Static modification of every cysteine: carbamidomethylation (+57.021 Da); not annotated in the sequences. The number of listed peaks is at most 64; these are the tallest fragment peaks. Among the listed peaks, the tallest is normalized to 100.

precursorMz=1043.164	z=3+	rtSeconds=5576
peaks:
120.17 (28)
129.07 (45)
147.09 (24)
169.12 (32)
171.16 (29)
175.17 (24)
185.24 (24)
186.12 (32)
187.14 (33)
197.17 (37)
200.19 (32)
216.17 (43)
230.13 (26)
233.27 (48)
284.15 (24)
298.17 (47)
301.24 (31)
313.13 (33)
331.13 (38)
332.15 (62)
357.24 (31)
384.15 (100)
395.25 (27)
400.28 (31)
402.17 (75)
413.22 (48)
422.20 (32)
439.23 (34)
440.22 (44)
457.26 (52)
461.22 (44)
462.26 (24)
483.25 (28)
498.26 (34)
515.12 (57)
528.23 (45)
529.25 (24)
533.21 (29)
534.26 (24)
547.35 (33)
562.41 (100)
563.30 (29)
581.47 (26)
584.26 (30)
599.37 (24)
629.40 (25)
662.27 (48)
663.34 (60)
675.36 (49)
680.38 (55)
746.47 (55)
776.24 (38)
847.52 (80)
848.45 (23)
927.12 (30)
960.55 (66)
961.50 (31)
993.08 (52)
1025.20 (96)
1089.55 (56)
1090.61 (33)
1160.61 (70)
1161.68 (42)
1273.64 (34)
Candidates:
1. ADNTMFIGNDPVTDDTM[+15.9949]IAELTALTEGKK - near certain
Matched intensity: 50% | Backbone bonds with an ion: 17 of 28
Fragment ions:
147.09 → y(1)
332.15 → y(3)
461.22 → y(4)
562.41 → y(5)
675.36 → y(6)
746.47 → y(7)
847.52 → y(8)
960.55 → y(9)
1089.55 → y(10)
1160.61 → y(11)
1273.64 → y(12)
927.12 → y(17)++
1025.20 → y(19)++
187.14 → b(2)
301.24 → b(3)
402.17 → b(4)
533.21 → b(5)
129.07 → y(1)-H2O
284.15 → b(3)-NH3
384.15 → b(4)-H2O
662.27 → b(6)-H2O
120.17 → F immonium
563.30 → y(5) M+1
848.45 → y(8) M+1
961.50 → y(9) M+1
1090.61 → y(10) M+1
1161.68 → y(11) M+1

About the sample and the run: Sample from Salmonella phage SPN3US. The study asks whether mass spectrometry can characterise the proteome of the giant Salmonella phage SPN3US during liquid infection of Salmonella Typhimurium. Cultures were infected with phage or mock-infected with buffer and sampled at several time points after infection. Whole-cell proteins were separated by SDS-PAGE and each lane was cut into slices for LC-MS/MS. Proteins were cut into peptides with trypsin. Measured on Orbitrap Fusion Lumos. Fragment masses are of low resolution, good to about 0.5 m/z.